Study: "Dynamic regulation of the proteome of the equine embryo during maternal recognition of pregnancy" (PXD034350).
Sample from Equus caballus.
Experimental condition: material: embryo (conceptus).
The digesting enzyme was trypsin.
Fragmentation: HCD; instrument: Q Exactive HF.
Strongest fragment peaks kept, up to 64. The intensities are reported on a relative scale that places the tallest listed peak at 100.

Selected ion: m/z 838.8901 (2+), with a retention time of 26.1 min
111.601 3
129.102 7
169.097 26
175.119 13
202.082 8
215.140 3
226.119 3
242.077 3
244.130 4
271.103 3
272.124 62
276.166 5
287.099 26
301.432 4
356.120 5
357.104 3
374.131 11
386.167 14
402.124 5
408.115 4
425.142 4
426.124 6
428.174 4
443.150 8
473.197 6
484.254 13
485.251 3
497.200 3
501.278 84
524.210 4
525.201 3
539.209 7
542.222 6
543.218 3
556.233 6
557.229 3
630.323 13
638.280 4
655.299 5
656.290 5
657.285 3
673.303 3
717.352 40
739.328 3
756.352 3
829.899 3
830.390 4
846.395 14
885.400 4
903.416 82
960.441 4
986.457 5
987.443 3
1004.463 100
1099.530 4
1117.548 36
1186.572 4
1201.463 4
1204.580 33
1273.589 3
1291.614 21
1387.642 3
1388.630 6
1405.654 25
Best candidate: VD(+57.02)NSSLTGESEPQTR (45%); alternatively (+57.02)-VDNSSLTGESEPQTR (30%)
Localization is not certain.
Precursor neutral mass: 1675.766 Da
Explained peaks, assuming the first:
175.119  y1
202.082  NS internal
215.140  LT internal
226.119  PQ internal
244.130  a2
272.124  b2
276.166  y2
287.099  D(+57.02)N internal
356.120  D(+57.02)NS-H2O internal
374.131  D(+57.02)NS internal
386.167  b3
473.197  b4
484.254  y4-NH3
501.278  y4
542.222  b5-H2O
630.323  y5
655.299  b6-H2O
656.290  b6-NH3
717.352  y6
756.352  b7-H2O
846.395  y7
885.400  y8-H2O
903.416  y8
986.457  y9-H2O
987.443  y9-NH3
1004.463  y9
1099.530  y10-H2O
1117.548  y10
1186.572  y11-H2O
1204.580  y11
1291.614  y12
1387.642  y13-H2O
1388.630  y13-NH3
1405.654  y13